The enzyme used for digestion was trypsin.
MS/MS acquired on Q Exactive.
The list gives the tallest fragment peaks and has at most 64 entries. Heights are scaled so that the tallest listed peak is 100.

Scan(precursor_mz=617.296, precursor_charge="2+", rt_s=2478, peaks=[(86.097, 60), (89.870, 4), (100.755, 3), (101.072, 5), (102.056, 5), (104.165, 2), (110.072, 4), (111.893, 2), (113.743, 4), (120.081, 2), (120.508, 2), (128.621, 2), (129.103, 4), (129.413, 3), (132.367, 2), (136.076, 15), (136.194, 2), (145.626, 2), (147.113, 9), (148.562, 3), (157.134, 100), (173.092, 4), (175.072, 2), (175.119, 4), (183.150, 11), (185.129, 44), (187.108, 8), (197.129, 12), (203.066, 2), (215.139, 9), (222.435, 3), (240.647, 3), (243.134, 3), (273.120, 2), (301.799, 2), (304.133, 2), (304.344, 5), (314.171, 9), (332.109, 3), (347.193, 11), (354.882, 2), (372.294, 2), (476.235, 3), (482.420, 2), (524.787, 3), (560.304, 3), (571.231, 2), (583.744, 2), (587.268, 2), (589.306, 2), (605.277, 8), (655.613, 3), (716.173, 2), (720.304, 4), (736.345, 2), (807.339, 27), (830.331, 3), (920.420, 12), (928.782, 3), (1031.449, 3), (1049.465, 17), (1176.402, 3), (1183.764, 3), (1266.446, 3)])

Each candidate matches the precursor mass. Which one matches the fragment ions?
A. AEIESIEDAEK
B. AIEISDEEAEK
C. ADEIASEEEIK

AIEISDEEAEK, listed as B. Matched b and y fragment ions: 4 for A, 10 for B and 2 for C.

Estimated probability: 99%
Marked peaks: 86.097 = immonium L/I | 102.056 = immonium E | 129.103 = y1-H2O | 147.113 = y1 | 157.134 = a2 | 175.072 = SD-CO internal | 185.129 = b2 | 203.066 = SD internal | 215.139 = IE-CO internal | 243.134 = IE internal | 314.171 = b3 | 332.109 = SDE internal | 347.193 = y3 | 476.235 = y4 | 587.268 = y5-H2O | 605.277 = y5 | 720.304 = y6 | 807.339 = y7 | 920.420 = y8 | 1031.449 = y9-H2O | 1049.465 = y9